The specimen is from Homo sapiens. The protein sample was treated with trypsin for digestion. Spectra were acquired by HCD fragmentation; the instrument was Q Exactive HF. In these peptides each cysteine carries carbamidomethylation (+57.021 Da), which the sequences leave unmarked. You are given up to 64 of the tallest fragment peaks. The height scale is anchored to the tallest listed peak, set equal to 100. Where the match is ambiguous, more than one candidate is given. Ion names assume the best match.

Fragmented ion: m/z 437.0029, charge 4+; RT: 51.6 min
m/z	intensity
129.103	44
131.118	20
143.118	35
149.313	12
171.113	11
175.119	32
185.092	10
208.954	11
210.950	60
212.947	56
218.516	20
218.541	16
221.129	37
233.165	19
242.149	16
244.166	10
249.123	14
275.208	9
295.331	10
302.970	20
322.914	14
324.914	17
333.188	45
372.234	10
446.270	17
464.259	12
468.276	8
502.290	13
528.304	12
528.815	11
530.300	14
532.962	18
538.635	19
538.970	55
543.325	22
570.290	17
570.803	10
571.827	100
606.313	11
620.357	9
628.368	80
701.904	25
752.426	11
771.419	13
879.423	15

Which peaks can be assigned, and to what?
{"175.119": "y1", "242.149": "b2", "333.188": "y3", "372.234": "internal-SKR", "446.270": "y4", "464.259": "y8 2+", "468.276": "y12 3+", "528.304": "y9 2+", "543.325": "y5", "571.827": "y10 2+", "628.368": "y11 2+", "701.904": "y12 2+", "752.426": "y13 2+", "771.419": "y7"}

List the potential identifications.
LQTFLSKRPMPLSAR
Assignment confidence: 0.99

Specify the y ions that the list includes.
y1, y3, y4, y5, y7, y8, y9, y10, y11, y12 and y13.

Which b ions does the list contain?
b2.

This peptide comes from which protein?
General transcription factor 3C polypeptide 1 (GTF3C1, Q12789), residues 1156 to 1170.